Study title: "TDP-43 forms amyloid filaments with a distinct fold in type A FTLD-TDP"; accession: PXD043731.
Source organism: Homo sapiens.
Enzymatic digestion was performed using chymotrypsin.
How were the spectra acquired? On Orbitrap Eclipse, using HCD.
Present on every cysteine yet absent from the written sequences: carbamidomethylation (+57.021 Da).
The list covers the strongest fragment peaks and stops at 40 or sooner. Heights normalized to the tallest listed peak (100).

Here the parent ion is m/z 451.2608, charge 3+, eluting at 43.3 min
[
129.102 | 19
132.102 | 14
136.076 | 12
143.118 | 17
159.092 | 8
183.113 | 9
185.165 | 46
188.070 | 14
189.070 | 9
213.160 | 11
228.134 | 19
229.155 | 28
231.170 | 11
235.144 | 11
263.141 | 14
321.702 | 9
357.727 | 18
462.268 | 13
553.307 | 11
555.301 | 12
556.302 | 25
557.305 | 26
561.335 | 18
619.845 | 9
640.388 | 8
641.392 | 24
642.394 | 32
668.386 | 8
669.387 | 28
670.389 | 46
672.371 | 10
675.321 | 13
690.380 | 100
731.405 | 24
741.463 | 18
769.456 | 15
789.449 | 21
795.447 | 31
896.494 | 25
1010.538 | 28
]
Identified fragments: 132.102 [y1+], 229.155 [y2+], 619.845 [y12++], 228.134 [b2+], 896.494 [b8+], 553.307 [b11-H2O++]
ID: INTPRKEGGLGPL, 0.90
Modifications: none
Molecular formula: C59H102N18O18
Precursor error: -1.0 ppm
Explained intensity: 13%
Bond coverage: 5 of 12
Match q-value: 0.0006
Protein: Peroxiredoxin-2 (PRDX2, P32119)
Position in protein: 87-99